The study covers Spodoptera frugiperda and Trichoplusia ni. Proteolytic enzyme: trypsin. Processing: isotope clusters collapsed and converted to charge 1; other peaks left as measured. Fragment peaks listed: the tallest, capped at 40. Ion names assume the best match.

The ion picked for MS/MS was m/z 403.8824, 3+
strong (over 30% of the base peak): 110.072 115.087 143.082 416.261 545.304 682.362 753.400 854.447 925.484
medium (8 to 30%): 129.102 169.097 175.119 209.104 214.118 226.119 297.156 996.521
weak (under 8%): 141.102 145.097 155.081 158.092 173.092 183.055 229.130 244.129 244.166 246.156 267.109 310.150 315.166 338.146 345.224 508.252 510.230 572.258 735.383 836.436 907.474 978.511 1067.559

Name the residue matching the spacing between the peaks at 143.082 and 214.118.
Here the gap is 71.036, a match for alanine (A) with its residue mass of 71.037.

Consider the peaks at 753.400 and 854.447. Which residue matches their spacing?
The gap amounts to 101.047; the matching residue is threonine (T) at residue mass 101.048.

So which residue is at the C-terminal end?
Arginine (R)

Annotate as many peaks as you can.
682.362: y6
115.087: a2
143.082: b2
545.304: y5
753.400: y7
854.447: y8
925.484: y9
110.072: imm. H
416.261: y4
214.118: b3
175.119: y1
996.521: y10
226.119: AAT-H2O internal
209.104: AH internal
907.474: y9-H2O
244.129: AAT internal
1067.559: y11
145.097: AT-CO internal
173.092: AT internal
267.109: HE internal
155.081: AT-H2O internal
836.436: y8-H2O
345.224: y3
246.156: y2
338.146: AHE internal
229.130: y2-NH3
158.092: y1-NH3
978.511: y10-H2O
315.166: AAAT internal
735.383: y7-H2O
310.150: TAH internal

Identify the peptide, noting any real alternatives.
AAAAATAHEAVAR
Match confidence: 0.99

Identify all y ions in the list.
y1, y2, y3, y4, y5, y6, y7, y8, y9, y10 and y11.